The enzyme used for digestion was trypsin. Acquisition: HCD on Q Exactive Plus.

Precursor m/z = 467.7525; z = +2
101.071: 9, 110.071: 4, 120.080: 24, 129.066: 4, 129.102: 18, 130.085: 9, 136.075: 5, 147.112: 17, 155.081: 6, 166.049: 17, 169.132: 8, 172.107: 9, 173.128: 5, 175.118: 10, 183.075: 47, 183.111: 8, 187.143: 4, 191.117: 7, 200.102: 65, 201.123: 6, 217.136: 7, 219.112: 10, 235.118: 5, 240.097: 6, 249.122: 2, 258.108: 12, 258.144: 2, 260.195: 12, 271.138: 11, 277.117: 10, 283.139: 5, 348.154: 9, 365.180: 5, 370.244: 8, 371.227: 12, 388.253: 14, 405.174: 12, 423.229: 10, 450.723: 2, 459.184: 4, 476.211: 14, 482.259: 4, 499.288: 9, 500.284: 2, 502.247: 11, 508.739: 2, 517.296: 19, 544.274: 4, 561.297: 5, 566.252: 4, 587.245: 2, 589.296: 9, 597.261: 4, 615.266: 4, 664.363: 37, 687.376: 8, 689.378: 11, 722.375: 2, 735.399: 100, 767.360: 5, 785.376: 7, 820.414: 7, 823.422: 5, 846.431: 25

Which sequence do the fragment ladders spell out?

The 2+ precursor at m/z 467.7525 corresponds to a neutral mass of 933.490 Da.

Reading the y ions from the C-terminus, with water plus a proton (19.018) as the start:
y1 147.112: +128.094 = K
y2 260.195: +113.083 = L/I
y3 388.253: +128.058 = Q
y4 517.296: +129.043 = E
y5 664.363: +147.067 = F
y6 735.399: +71.036 = A
Delta mass, final y ion to intact peptide (MH+): 199.10 = possibly A + Q

b ladder as read from the N-terminus, with a proton (1.007) as the base:
b2 200.102: +199.095 = possibly A + Q
b3 271.138: +71.036 = A

These singly charged ions give only part of the sequence: [gap 199.095]AFEQLK. L = Leu or Ile.

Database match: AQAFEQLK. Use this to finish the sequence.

199.095 = AQ (calculated 199.096)
Peptide mass: 933.492 Da (calculated).

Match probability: 99%
Fragment assignments: Q immonium = 101.07 | F immonium = 120.08 | y1-18 = 129.10 | y1-17 = 130.09 | y1 = 147.11 | a2 = 172.11 | b2-17 = 183.08 | internal-AF-28 = 191.12 | b2 = 200.10 | internal-AF = 219.11 | internal-EQ-18 = 240.10 | internal-FE-28 = 249.12 | internal-EQ = 258.11 | y2 = 260.20 | b3 = 271.14 | internal-FE = 277.12 | internal-AFE = 348.15 | y3-18 = 370.24 | y3-17 = 371.23 | y3 = 388.25 | internal-FEQ = 405.17 | y7-18^2 = 423.23 | internal-QAFE = 476.21 | y4-18 = 499.29 | y4 = 517.30 | y5 = 664.36 | y6 = 735.40 | y7-17 = 846.43